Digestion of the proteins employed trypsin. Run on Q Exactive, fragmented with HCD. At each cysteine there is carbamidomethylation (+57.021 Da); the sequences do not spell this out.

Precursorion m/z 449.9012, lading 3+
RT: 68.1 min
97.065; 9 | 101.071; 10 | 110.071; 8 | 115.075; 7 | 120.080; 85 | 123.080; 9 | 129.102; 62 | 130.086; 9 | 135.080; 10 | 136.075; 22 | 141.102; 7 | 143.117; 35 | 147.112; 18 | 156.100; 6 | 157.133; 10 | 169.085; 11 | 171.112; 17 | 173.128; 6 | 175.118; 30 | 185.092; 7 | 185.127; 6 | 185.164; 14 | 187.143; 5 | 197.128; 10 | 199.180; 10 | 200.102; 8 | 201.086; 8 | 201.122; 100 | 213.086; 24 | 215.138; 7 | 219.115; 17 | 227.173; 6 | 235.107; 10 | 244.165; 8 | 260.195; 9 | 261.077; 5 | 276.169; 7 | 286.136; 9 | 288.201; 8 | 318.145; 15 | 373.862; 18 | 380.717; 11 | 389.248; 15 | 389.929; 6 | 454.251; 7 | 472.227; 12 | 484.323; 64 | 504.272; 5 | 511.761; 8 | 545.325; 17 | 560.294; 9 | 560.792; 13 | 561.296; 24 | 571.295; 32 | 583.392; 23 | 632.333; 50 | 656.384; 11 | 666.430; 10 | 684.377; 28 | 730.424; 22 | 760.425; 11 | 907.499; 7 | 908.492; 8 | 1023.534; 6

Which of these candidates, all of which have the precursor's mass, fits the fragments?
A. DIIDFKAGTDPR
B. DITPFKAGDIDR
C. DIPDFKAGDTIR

Option C. Matches among the b and y ions: 2 for A, 2 for B and 12 for C.

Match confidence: 99%
Peak labels: 120.08 [F immonium]; 175.12 [y1]; 201.12 [a2]; 288.20 [y2]; 373.86 [y10 3+]; 380.72 [y7 2+]; 389.25 [y3]; 454.25 [y8 2+]; 504.27 [y4]; 511.76 [y9 2+]; 560.29 [y10 2+]; 561.30 [y5]; 632.33 [y6]; 760.43 [y7]; 907.50 [y8]